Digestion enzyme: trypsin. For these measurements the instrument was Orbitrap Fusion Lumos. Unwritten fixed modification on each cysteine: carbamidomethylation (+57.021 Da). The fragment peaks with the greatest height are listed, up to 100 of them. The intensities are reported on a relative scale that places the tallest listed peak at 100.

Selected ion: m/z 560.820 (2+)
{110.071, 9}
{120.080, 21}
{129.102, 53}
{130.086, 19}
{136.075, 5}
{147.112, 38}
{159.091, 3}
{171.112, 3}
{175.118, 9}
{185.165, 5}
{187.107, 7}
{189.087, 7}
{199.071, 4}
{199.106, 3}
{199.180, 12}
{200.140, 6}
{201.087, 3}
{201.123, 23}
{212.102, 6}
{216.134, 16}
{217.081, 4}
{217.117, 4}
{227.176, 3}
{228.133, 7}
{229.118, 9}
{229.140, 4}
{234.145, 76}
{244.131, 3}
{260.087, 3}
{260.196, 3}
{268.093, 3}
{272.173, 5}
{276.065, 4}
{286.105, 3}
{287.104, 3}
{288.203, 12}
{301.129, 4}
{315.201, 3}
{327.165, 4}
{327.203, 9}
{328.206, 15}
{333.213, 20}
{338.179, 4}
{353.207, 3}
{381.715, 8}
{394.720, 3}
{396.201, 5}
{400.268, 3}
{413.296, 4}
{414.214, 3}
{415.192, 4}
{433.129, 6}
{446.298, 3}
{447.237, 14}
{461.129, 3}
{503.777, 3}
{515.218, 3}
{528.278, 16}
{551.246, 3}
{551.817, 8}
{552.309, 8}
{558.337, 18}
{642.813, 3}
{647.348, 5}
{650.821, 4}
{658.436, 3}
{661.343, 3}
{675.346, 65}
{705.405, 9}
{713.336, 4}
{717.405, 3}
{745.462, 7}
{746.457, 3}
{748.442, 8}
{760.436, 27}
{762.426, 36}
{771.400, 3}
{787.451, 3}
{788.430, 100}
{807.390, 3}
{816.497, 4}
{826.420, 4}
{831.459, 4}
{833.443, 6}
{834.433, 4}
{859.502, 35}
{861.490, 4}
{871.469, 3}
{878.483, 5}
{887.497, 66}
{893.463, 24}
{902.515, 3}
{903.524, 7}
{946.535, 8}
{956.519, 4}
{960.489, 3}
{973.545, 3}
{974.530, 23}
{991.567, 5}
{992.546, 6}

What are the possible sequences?
REELFIVSK
Reliability: very high, 99%
Alternative assignments: none found

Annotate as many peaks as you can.
  788.430 b6
  234.145 y2
  887.497 b7
  675.346 b5
  129.102 y1-H2O
  147.112 y1
  859.502 a7
  760.436 a6
  974.530 b8
  120.080 imm F
  333.213 y3
  130.086 y1-NH3
  528.278 b4
  216.134 y2-H2O
  552.309 prec-NH3++
  946.535 a8
  551.817 prec-H2O++
  187.107 internal-VS
  647.348 a5
  415.192 b3
  956.519 b8-H2O
  217.117 y2-NH3
  338.179 b5++
  771.400 b6-NH3
  394.720 b6++
  446.298 y4
  315.201 y3-H2O